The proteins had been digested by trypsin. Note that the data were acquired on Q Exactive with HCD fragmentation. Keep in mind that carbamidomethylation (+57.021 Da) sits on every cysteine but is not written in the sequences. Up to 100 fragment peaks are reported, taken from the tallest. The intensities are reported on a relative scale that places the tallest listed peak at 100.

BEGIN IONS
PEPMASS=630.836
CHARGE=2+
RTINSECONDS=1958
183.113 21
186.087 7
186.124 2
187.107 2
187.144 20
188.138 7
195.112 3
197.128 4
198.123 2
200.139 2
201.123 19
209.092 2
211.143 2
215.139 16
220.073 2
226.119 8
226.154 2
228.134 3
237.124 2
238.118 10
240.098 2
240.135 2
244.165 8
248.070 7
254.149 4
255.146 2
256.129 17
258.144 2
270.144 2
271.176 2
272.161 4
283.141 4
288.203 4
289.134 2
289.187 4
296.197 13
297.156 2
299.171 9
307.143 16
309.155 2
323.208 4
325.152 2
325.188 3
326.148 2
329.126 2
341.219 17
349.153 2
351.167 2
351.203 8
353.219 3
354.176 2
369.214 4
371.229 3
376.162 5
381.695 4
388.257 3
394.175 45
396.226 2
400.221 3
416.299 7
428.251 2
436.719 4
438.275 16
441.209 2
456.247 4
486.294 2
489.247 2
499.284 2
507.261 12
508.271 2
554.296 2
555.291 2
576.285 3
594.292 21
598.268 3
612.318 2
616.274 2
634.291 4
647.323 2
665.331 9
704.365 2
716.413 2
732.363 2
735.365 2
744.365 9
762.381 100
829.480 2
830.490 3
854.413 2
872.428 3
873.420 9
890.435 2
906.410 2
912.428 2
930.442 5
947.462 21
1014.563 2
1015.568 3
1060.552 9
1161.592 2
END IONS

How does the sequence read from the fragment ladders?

In neutral form, the 2+ precursor at m/z 630.836 has a mass of 1259.657 Da.

The y ions, taken from the C-terminus, build up from water plus a proton (19.018):
y2 307.143: +288.125 = perhaps C(+57.02) + K (order unknown)
y3 394.175: +87.032 = S
y4 507.261: +113.086 = L/I
y5 594.292: +87.031 = S
y6 665.331: +71.039 = A
y7 762.381: +97.050 = P
y8 890.435: +128.054 = Q
y9 947.462: +57.027 = G
y10 1060.552: +113.090 = L/I
y11 1161.592: +101.040 = T
Difference between MH+ and the last y ion: 99.07 = V

For the b series, read from the N-terminus and start from a proton (1.007):
b2 201.123: +200.116 = perhaps L/I + S, or T + V (order unknown)
b4 371.229: +170.106 = perhaps A + V, or G + L/I (order unknown)
b5 499.284: +128.055 = Q

So far the sequence reads VTLGQPASLS<gap 288.125>, with masses in place of the unread parts. Read L as L or I.

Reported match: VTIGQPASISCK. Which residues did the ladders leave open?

288.125: C(cam)K, 288.126 by calculation
Calculated mass 1259.654 Da; observed 1259.657 Da.

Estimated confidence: firm, 99%
Assignments: 183.113 b2-H2O, 186.087 internal GQ, 187.144 internal TI-CO, 197.128 internal TI-H2O, 198.123 internal QP-CO, 201.123 b2, 215.139 internal TI, 226.119 internal QP, 238.118 internal PAS-H2O, 248.070 internal SC, 254.149 internal TIG-H2O, 256.129 internal PAS, 272.161 internal TIG, 283.141 internal GQP, 289.134 y2-H2O, 296.197 b3-H2O, 297.156 internal QPA, 299.171 internal IGQ, 307.143 y2, 353.219 b4-H2O, 354.176 internal GQPA, 369.214 internal PASI, 371.229 b4, 376.162 y3-H2O, 381.695 y7++, 394.175 y3, 396.226 internal IGQP, 400.221 internal TIGQ, 436.719 y8-H2O++, 456.247 internal PASIS, 489.247 y4-H2O, 499.284 b5, 507.261 y4, 576.285 y5-H2O, 594.292 y5, 616.274 internal PASISC, 647.323 y6-H2O, 665.331 y6, 744.365 y7-H2O, 762.381 y7, 872.428 y8-H2O, 873.420 y8-NH3, 890.435 y8, 930.442 y9-NH3, 947.462 y9, 1060.552 y10, 1161.592 y11